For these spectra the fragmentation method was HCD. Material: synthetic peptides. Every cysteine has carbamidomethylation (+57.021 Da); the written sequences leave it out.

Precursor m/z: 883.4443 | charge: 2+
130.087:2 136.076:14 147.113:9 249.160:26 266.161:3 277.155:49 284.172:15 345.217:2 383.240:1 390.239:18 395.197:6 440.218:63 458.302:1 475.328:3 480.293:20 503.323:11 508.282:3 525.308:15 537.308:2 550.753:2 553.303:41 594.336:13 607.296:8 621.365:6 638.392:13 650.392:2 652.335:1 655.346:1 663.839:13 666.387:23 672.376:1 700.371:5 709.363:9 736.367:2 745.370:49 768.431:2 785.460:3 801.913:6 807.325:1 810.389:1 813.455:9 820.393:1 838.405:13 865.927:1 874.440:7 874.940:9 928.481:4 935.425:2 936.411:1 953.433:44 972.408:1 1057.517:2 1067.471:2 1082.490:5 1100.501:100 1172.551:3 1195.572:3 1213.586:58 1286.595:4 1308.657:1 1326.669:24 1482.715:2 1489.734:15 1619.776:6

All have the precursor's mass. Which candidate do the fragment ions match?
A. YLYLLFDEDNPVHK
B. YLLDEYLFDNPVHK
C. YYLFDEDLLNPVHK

Selected: A, YLYLLFDEDNPVHK. Ion matches (b and y): 29 for A, 17 for B and 14 for C.

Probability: 99%
Labelled peaks: 1100.501 y9+ | 440.218 b3+ | 1213.586 y10+ | 745.370 y12++ | 277.155 b2+ | 953.433 y8+ | 553.303 b4+ | 249.160 a2+ | 1326.669 y11+ | 666.387 b5+ | 480.293 y4+ | 390.239 internal-LYL | 525.308 a4+ | 284.172 y2+ | 1489.734 y12+ | 136.076 immonium Y | 838.405 y7+ | 638.392 a5+ | 594.336 y5+ | 663.839 y11++ | 503.323 internal-LYLL | 709.363 y6+ | 813.455 b6+ | 147.113 y1+ | 874.940 precursor-H2O++ isotope | 607.296 y10++ | 874.440 precursor-H2O++ | 801.913 y13++ | 1619.776 b13+ | 1082.490 y9-H2O+ | 1286.595 b10+ | 928.481 b7+ | 785.460 a6+ | 266.161 y2-H2O+ | 1172.551 b9+ | 1195.572 y10-H2O+ | 537.308 internal-YLLF | 736.367 y12-H2O++ | 1482.715 b12+ | 130.087 y1-NH3+ | 935.425 y8-H2O+ | 1057.517 b8+ | 550.753 y9++ | 383.240 y3+ | 1308.657 y11-H2O+ | 810.389 b13++ | 936.411 y8-NH3+ | 820.393 y7-H2O+